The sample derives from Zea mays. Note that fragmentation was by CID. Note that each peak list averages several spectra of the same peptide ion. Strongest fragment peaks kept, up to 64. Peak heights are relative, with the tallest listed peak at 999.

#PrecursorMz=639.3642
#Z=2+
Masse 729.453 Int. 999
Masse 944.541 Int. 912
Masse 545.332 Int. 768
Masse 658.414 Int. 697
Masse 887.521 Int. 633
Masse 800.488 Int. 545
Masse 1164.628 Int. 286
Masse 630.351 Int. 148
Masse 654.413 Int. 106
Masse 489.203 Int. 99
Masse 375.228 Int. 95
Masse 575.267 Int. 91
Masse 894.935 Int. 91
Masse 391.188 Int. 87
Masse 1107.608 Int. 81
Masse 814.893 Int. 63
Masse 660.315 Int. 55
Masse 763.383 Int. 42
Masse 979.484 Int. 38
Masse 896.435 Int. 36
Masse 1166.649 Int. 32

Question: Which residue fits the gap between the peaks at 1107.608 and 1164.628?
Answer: The gap amounts to 57.020; the matching residue is glycine (G) at residue mass 57.021.

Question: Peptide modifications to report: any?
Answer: No, none.

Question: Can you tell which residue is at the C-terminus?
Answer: Arginine (R)

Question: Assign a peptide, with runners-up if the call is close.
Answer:
- LGYGSAAIGLLSR: confident

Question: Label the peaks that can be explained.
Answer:
375.228,y3
391.188,b4
545.332,y5
630.351,p-H2O^2+
658.414,y6
729.453,y7
800.488,y8
887.521,y9
944.541,y10
1107.608,y11
1164.628,y12

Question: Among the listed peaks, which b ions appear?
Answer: b4.